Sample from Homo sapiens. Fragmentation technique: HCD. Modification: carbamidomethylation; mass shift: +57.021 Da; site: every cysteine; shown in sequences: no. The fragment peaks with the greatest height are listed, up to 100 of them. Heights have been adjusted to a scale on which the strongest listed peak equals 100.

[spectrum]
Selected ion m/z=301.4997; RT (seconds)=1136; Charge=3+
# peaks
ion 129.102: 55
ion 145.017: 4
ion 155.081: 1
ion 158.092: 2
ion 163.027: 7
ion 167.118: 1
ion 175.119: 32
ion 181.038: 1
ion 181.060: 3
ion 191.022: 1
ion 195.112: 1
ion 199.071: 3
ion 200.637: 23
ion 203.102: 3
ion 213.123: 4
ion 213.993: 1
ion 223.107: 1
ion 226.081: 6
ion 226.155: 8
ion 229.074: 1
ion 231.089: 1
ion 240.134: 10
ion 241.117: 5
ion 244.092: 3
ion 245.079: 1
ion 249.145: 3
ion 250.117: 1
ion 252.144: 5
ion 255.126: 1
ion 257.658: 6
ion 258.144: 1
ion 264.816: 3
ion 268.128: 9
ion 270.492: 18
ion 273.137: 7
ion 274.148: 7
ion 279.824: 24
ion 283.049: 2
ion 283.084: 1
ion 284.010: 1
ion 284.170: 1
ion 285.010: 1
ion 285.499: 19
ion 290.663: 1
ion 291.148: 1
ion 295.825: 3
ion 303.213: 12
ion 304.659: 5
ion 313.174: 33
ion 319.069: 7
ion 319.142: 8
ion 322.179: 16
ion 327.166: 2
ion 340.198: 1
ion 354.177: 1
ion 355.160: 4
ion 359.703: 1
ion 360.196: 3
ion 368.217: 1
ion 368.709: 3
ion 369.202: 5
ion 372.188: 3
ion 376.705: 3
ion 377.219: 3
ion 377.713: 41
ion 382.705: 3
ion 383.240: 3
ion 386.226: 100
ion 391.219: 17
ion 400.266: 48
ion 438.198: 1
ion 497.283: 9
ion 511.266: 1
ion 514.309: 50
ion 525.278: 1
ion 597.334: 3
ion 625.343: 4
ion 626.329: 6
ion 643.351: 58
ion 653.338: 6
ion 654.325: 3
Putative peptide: MKENPKR
Chance of being right: 0.99
PTMs: none | Formula: C37H67N13O11S | Error: -3.4 ppm | Explained intensity: 64% | Bond coverage: 6 of 6 | Measured neutral mass: 901.477 Da
Fragment annotation: 386.23 = y_6++; 643.35 = y_5; 514.31 = y_4; 400.27 = y_3; 377.71 = y_6-NH3++; 313.17 = y_5-H2O++; 175.12 = y_1; 200.64 = y_3++; 322.18 = y_5++; 303.21 = y_2; 240.13 = int. KE-H2O; 497.28 = y_4-NH3; 226.16 = int. PK; 257.66 = y_4++; 626.33 = y_5-NH3; 226.08 = int. EN-H2O; 625.34 = y_5-H2O; 249.15 = y_4-NH3++; 377.22 = y_6-H2O++; 372.19 = int. KEN; 383.24 = y_3-NH3; 295.83 = prec-NH3+++; 244.09 = int. EN; 158.09 = y_1-NH3; 340.20 = int. NPK; 258.14 = int. KE; 354.18 = int. KEN-H2O